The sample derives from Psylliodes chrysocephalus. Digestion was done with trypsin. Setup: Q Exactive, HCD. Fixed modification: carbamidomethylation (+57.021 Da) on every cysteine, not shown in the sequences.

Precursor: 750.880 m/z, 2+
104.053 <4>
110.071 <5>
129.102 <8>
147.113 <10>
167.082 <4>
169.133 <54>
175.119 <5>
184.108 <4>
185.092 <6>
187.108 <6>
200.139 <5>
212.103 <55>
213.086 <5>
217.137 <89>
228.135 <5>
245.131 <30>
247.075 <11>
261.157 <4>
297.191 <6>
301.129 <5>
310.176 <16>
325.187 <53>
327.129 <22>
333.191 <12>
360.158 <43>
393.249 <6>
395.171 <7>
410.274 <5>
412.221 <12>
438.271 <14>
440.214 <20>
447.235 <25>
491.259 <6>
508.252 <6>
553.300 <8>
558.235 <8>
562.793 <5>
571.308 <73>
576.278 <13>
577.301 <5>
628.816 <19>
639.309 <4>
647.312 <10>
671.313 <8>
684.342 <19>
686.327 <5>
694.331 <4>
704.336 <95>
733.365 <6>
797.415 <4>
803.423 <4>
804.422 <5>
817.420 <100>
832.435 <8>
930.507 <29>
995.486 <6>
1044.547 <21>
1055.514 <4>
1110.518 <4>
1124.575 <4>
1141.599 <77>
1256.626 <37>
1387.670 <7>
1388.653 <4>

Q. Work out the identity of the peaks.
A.
147.11  y1 +K
310.18  y2 +Y
447.24  y3 +H
576.28  y4 +E
647.31  y5 +A
704.34  y6 +G
817.42  y7 +I
930.51  y8 +I
1044.55  y9 +N
1141.60  y10 +P
571.31  y10 2+
1256.63  y11 +D
628.82  y11 2+
1387.67  y12 +M
694.33  y12 2+
245.13  b2 +IM
360.16  b3 +D
684.34  b6 +PNI
797.42  b7 +I
129.10  y1-H2O
686.33  y6-H2O
1124.58  y10-NH3
562.79  y10-NH3 2+
217.14  a2
184.11  internal-PN-CO
185.09  internal-DP-CO
200.14  internal-NI-CO
212.10  internal-PN
213.09  internal-DP
228.14  internal-NI
247.08  internal-MD
301.13  internal-HY
325.19  internal-PNI
327.13  internal-DPN
438.27  internal-PNII
440.21  internal-DPNI
104.05  M immonium
110.07  H immonium

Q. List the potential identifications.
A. IMDPNIIGAEHYK (confidence 0.99)

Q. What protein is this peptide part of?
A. ATP synthase subunit beta (PSYICH_LOCUS10510, A0A9P0GE64), residues 397 to 409.

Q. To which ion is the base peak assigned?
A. Peak m/z 817.420 -> y7: the last 7 residues (IGAEHYK), charge 1+.